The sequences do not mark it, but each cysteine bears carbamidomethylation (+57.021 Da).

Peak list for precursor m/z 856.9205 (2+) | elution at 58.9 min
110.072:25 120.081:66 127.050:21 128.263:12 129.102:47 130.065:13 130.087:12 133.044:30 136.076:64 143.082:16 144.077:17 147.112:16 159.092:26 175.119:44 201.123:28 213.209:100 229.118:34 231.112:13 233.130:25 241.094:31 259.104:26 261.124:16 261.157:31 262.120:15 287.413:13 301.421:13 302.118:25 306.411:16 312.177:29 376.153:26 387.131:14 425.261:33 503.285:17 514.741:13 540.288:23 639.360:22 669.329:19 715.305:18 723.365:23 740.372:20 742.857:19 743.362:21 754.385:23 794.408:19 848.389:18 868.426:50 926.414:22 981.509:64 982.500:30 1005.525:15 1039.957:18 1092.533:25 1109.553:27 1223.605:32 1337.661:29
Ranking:
1. DLFNNQLNDVDLHR (confidence 99%)
PTMs: none; Monoisotopic mass: 1711.8278 Da; Precursor mass error: -0.8 ppm; Bond coverage: 11 of 13; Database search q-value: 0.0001; Source protein: Dipeptidase (dpep1, F1QFU9); Order taken from the database: D1-L2, N5-Q6
Annotation:
m/z 175.119: y1
m/z 312.177: y2
m/z 425.261: y3
m/z 540.288: y4
m/z 639.360: y5
m/z 754.385: y6
m/z 868.426: y7
m/z 981.509: y8
m/z 1223.605: y10
m/z 1337.661: y11
m/z 669.329: y11²⁺
m/z 742.857: y12²⁺
m/z 229.118: b2
m/z 1092.533: y9-NH3
m/z 715.305: b6-NH3
m/z 201.123: a2
m/z 261.157: int. LF
m/z 262.120: int. FN
m/z 110.072: imm. H
m/z 120.081: imm. F
m/z 743.362: y12²⁺ isotope

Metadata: Organism of origin: Danio rerio. GI tract homogenized in 1% SDS with sonication; proteins run ~2 cm into 12% SDS-PAGE, in-gel reduction, alkylation and trypsin digestion; peptides extracted with formic acid/acetonitrile; label-free LC-MS/MS on Q Exactive HF. Sample details: material: gastrointestinal tract. Digestion protease: trypsin. Acquisition: HCD on Q Exactive HF.